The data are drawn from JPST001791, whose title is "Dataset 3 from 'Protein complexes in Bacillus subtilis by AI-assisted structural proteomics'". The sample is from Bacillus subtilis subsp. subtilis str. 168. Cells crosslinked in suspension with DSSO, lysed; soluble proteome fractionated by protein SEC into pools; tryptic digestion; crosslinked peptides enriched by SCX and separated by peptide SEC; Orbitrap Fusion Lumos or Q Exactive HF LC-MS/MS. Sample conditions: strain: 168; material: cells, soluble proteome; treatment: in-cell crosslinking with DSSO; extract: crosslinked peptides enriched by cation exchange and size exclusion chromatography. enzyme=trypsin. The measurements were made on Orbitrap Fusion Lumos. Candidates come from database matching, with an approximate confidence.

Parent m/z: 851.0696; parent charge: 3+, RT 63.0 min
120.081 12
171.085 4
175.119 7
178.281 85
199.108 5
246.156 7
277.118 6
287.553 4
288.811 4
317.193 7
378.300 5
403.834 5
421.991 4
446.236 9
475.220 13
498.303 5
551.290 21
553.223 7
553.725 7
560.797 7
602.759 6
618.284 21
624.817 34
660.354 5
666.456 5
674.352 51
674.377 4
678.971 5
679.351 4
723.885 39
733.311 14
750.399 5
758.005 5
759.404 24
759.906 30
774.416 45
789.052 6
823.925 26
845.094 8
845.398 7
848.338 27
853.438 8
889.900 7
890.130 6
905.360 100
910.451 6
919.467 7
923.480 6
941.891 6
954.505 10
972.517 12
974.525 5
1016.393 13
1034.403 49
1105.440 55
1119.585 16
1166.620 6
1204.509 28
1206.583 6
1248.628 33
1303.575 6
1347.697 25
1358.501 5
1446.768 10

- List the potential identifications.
  RILDFEPTFEVVAEGDDGDEAAR
Certainty: 99%

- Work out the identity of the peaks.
  905.360 [y_9]; 1105.440 [y_11]; 674.352 [b_11^2+]; 1034.403 [y_10]; 774.416 [b_6]; 723.885 [b_12^2+]; 624.817 [b_10^2+]; 1248.628 [b_10]; 759.906 [b_13^2+ 13C]; 1204.509 [y_12]; 848.338 [y_8]; 823.925 [b_14^2+]; 1347.697 [b_11]; 759.404 [b_13^2+]; 618.284 [y_6]; 551.290 [b_9-18^2+]; 1119.585 [b_9]; 733.311 [y_7]; 1016.393 [y_10-18]; 475.220 [int FEPT]; 972.517 [b_8]; 120.081 [imm(F)]; 954.505 [b_8-18]; 1446.768 [b_12]; 446.236 [y_4]; 845.398 [precursor-17^3+]; 317.193 [y_3]; 246.156 [y_2]; 553.725 [y_11^2+ 13C]; 553.223 [y_11^2+]; 175.119 [y_1]; 277.118 [int FE]; 1303.575 [y_13]; 602.759 [y_12^2+]; 750.399 [b_13-18^2+]; 199.108 [int PT]; 498.303 [b_4]